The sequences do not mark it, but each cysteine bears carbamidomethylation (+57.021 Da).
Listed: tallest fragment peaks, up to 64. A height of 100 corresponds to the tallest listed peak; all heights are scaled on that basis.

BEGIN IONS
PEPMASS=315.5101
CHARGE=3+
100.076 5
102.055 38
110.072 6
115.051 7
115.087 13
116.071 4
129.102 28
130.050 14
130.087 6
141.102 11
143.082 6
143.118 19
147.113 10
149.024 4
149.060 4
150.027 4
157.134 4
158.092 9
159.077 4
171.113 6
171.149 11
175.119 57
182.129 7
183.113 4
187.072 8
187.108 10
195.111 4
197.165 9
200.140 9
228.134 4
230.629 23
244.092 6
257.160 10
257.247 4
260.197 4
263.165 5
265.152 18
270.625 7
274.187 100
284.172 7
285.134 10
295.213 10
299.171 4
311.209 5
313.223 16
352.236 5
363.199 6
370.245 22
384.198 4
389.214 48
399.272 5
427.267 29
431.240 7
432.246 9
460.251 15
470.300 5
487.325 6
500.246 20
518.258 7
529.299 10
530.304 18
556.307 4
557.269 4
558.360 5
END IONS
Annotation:
102.055	imm(E)
115.051	int(GG)
143.118	int(LG-CO)
158.092	y1-NH3
159.077	int(GE-CO)
171.113	int(LG)
175.119	y1
182.129	b2-H2O
183.113	b2-NH3
187.072	int(GE)
195.111	y3(2+)
200.140	b2
228.134	int(LGG)
244.092	int(GGE)
257.160	y2-NH3
274.187	y2
295.213	b3-H2O
299.171	int(ALGG)
313.223	b3
352.236	b4-H2O
370.245	b4
389.214	y3
399.272	a5
427.267	b5
500.246	y4-H2O
518.258	y4
556.307	b6
557.269	y5-H2O
Proposed peptide: KALGGEDVR
Conf.: secure, 99%
Mods: none
Elemental formula: C39H69N13O14
Theoretical neutral mass: 943.5087 Da
Explained intensity: 60%
Bond coverage: 7 of 8
From protein: Alpha-2-HS-glycoprotein (AHSG, P12763)
Location: 237-245
Protein's organism: Bos taurus
Measured neutral mass: 943.508 Da
Termini: one end was not made by the enzyme
Order not fixed by the main ion series: K1-A2

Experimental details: Species listed for the study: Homo sapiens and Burkholderia thailandensis. The study applies BONCAT labelling (azidonorleucine incorporated through an engineered methionyl-tRNA synthetase, then biotin click chemistry and streptavidin enrichment) to Burkholderia thailandensis. It profiles the bacterial proteome during infection of A549 human lung epithelial cells and compares it with bacterial monoculture in LB. Input lysates and enriched eluates were analysed, with three biological replicates per condition for the quantitative comparison. Sample conditions: extract: total lysate (input); fraction: gel band 9. Protease: trypsin. Spectra were acquired on Q Exactive.